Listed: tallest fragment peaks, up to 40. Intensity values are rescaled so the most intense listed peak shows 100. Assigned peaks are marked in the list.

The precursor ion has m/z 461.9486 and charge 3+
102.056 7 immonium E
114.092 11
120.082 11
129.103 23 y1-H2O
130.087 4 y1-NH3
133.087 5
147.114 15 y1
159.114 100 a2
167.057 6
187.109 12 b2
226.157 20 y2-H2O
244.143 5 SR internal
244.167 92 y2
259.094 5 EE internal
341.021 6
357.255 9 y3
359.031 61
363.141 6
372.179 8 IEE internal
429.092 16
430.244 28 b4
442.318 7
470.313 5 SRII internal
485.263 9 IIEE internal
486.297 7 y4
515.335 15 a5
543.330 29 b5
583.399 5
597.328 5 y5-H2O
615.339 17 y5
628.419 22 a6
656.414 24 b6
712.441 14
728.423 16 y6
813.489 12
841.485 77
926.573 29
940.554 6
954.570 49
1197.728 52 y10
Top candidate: SVSRIIIEELPK
Confidence: 99%
Explained intensity: 62%
Cleavages seen: 9 of 11
Protein: Collagen triple helix repeat-containing protein 1 (CTHRC1, Q96CG8)
Species: Homo sapiens

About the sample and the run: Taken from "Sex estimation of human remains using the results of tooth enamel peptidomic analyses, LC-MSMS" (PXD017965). Source organism: Homo sapiens. The study tests whether LC-MS/MS peptidomics of tooth enamel can estimate the sex of human remains by detecting X- and Y-chromosome amelogenin peptides. Teeth from 23 individuals of different archaeological age, preservation state and tooth generation (deciduous and permanent) were acid-etched and analysed. Two teeth were etched three times in succession; the others were etched once. Conditions of this sample: material: tooth enamel (archaeological remains). The peptides were not produced by a protease digestion step. Spectra were acquired on Q Exactive.